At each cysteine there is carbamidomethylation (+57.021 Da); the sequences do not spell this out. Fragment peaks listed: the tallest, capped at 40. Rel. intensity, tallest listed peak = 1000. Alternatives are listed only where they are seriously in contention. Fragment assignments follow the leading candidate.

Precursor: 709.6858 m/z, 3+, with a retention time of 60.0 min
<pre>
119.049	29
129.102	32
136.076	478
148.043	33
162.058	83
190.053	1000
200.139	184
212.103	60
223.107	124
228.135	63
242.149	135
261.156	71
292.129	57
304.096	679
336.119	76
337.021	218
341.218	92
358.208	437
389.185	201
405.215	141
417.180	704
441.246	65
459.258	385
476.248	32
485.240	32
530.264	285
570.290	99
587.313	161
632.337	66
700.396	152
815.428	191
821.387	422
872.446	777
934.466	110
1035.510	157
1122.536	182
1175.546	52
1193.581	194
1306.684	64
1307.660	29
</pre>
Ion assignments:
129.10 y1-H2O
136.08 Imm-Y
162.06 a1
190.05 b1
200.14 internal-NL-CO
212.10 internal-PN
228.14 internal-NL
242.15 internal-IQ
261.16 y2
292.13 internal-QY
304.10 b2
336.12 internal-YGD
341.22 internal-NLI
358.21 y3
389.19 a3
405.22 internal-IQY
417.18 b3
441.25 y4-H2O
459.26 y4
476.25 internal-QYIA
530.26 b4
570.29 y5-NH3
587.31 y5
700.40 y6
815.43 y7
821.39 b6
872.45 y8
934.47 b7
1035.51 y9
1122.54 y10
1193.58 y11
Putative peptide: (+42.01)-M(+15.99)NLIQYIASYGDLQTPNK [high]
Modifications: acetylation on the N-terminus and oxidation on M1
Explained intensity: 92%
Backbone bonds with an ion: 15 of 17
Source protein: Autophagy-related protein 2 homolog B (ATG2B, Q96BY7)
Protein positions: 1357-1374

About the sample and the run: Biological source: Homo sapiens. MS/MS fragmentation: HCD.